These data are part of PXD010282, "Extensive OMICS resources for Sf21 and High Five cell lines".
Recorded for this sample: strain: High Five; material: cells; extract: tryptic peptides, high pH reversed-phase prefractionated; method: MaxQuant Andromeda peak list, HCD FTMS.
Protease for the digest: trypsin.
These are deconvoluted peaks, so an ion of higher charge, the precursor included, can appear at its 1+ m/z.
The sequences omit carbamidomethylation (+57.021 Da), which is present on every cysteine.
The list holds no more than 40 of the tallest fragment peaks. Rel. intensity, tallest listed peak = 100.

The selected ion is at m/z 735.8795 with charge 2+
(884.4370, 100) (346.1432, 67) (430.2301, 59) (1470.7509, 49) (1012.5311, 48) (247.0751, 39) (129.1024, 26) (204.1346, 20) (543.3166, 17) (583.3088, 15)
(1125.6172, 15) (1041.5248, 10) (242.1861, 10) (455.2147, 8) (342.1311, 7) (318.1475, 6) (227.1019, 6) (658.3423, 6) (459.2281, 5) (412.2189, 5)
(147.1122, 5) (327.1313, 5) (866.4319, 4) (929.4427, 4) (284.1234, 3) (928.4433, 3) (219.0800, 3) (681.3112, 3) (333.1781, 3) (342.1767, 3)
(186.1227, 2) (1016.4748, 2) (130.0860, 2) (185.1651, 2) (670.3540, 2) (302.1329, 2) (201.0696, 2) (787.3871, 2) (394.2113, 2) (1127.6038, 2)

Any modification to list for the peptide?
No, there is none to report.

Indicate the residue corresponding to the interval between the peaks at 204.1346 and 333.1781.
The gap amounts to 129.0435; the matching residue is glutamate (E) at residue mass 129.0426.

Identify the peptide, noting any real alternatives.
MDVIKPEDLPEGK (prob. 99%)

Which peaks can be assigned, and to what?
129.1024 y1-H2O; 130.0860 y1-NH3; 147.1122 y1; 186.1227 y2-H2O; 204.1346 y2; 219.0800 a2; 227.1019 internal-PE; 242.1861 internal-IK; 247.0751 b2; 284.1234 internal-PEG; 318.1475 a3; 333.1781 y3; 342.1311 internal-PED; 346.1432 b3; 412.2189 y4-H2O; 430.2301 y4; 455.2147 internal-PEDL; 459.2281 b4; 543.3166 y5; 658.3423 y6; 670.3540 y12^2; 681.3112 internal-PEDLPE; 787.3871 y7; 866.4319 y8-H2O; 884.4370 y8; 928.4433 b8; 929.4427 b8 M+1; 1012.5311 y9; 1041.5248 b9; 1125.6172 y10; 1470.7509 p

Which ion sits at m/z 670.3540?
That's y12^2 at m/z 670.3540, in other words the last 12 residues (DVIKPEDLPEGK), charge 2+.

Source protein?
Nucleolar GTP-binding protein 1 (LOC113504280, A0A7E5WPP8, Trichoplusia ni), residues 291 to 303 (other genes whose proteins hold it: 1).

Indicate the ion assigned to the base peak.
m/z 884.4370 is assigned as y8, that is, the last 8 residues (PEDLPEGK), charge 1+.